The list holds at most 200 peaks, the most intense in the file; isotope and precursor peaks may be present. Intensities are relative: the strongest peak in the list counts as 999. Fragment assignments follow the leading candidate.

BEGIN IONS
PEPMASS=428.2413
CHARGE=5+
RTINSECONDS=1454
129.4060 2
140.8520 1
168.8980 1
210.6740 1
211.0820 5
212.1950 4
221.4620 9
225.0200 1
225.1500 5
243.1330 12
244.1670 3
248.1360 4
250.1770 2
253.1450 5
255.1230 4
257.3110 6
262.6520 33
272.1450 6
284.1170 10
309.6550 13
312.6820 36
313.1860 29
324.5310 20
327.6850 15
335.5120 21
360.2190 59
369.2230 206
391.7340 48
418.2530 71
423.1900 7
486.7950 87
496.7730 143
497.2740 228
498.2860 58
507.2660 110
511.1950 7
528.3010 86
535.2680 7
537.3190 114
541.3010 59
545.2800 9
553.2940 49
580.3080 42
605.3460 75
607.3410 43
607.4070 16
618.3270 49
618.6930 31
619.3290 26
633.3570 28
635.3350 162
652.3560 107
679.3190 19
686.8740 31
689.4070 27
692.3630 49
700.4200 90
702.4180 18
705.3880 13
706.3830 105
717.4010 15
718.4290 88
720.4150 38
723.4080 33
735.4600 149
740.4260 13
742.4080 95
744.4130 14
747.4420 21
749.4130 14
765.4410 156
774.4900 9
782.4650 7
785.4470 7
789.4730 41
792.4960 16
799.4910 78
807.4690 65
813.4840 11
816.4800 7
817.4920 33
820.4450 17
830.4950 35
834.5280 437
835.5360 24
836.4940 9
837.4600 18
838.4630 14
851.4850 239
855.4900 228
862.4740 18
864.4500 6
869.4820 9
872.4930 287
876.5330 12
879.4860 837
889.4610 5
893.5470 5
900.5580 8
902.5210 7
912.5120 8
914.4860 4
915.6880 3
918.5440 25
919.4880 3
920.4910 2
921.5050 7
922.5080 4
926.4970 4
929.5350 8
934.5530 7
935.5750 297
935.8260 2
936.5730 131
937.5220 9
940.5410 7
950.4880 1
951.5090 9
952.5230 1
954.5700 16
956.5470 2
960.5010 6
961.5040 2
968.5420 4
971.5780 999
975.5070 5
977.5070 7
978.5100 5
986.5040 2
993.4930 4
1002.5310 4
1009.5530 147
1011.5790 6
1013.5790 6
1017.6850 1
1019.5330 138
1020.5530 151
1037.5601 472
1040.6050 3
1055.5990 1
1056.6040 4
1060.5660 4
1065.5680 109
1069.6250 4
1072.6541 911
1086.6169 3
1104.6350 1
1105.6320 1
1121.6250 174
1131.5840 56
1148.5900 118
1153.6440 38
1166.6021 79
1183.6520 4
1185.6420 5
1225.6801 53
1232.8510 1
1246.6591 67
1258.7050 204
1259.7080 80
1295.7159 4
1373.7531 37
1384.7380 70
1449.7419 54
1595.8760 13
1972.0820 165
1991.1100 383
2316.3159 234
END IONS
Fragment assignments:
872.4930	y6
971.5780	y7 +V
324.5310	y7³⁺
1072.6541	y8 +T
1258.7050	y9 +W
686.8740	y10²⁺ +N
807.4690	y12²⁺ +QI
262.6520	b4²⁺
652.3560	b5 +Q
765.4410	b6 +I
879.4860	b7 +N
1065.5680	b8 +W
1166.6021	b9 +T
633.3570	b10²⁺ +V
618.6930	b14³⁺
742.4080	y5-NH3
855.4900	y6-NH3
954.5700	y7-NH3
1055.5990	y8-NH3
528.3010	y8-NH3²⁺
1595.8760	y12-H2O
253.1450	b2-H2O
507.2660	b4-NH3
635.3350	b5-NH3
747.4420	b6-H2O
862.4740	b7-NH3
1148.5900	b9-H2O
851.4850	a7
1037.5601	a8
1259.7080	y9 M+1
Peptide: RNPRQINWTVLYRRKH - 0.99
Formula: C95H153N35O22
Calculated mass: 2136.1929 Da
Mass error: -10.7 ppm
Intensity explained: 50%
Backbone bonds with an ion: 8 of 15
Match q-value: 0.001
Measured neutral mass: 2136.170 Da

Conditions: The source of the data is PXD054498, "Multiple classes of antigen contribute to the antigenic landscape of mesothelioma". Sample: Homo sapiens. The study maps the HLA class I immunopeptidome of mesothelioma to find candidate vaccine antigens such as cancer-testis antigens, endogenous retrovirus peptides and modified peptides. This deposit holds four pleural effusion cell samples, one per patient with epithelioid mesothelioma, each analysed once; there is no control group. Sample conditions: material: pleural effusion cells; clinical group: epithelioid malignant pleural mesothelioma; extract: HLA class I peptides (W6/32 immunoprecipitation). A protease was not used on the sample before the peptides were measured. Mass spectrometer used: Bruker Daltonics timsTOF series.